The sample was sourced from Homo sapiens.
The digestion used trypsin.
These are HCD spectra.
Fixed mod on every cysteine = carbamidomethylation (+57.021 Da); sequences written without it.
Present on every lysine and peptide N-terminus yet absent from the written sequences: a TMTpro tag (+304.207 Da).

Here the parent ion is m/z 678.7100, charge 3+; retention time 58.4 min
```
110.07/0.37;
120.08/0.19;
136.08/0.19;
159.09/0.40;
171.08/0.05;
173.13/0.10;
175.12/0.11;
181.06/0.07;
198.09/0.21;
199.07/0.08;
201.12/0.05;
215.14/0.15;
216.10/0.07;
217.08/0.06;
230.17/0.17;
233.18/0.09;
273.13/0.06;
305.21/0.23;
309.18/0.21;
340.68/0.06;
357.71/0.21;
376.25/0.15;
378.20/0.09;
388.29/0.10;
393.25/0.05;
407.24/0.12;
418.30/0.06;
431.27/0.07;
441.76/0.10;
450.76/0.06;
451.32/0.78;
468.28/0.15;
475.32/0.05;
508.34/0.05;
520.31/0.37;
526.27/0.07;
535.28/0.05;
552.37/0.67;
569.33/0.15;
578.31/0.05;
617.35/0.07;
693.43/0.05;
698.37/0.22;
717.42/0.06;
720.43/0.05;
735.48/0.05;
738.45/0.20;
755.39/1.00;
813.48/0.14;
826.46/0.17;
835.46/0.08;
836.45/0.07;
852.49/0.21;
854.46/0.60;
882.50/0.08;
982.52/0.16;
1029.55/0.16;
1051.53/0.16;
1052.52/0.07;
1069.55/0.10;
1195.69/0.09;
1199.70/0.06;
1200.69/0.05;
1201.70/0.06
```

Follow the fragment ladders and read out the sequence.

Given a precursor m/z of 678.7100 and a charge of 3+, the neutral mass equals 2033.108 Da.

From the C-terminus, the y series, with water plus one proton (19.018) as its origin:
y1 451.32: +432.30 = K(+304.21)
y2 552.37: +101.05 = T
y3 738.45: +186.08 = W
y4 852.49: +114.04 = N
From the last y ion up to MH+: 1181.63 = residues left unassigned

b series, read from the N-terminus, starting from a proton (1.007):
b1 468.28: +467.27 = Y with the terminal +304.21
b2 569.33: +101.05 = T
b3 698.37: +129.04 = E
b4 755.39: +57.02 = G
b5 854.46: +99.07 = V
b6 982.52: +128.06 = Q
b7 1069.55: +87.03 = S

Joining the ladders at b 1069.55 and y 852.49: 113.08 = L/I

Match: YTEGVQSLNWTK, calculated mass 2033.108 Da. The mass differences alone cannot distinguish L from I.

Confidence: 99%
Peak identities:
imm(Y) 136.08
imm(W) 159.09
int SL-CO 173.13
int QS-H2O 198.09
int SL 201.12
int QS 216.10
cleaved tag 305.21
y1 451.32
b1 468.28
y2 552.37
b2 569.33
b3 698.37
y3-H2O 720.43
y3 738.45
b4 755.39
a5 826.46
y4-NH3 835.46
b5-H2O 836.45
y4 852.49
b5 854.46
b6 982.52
b7-H2O 1051.53
b7-NH3 1052.52
b7 1069.55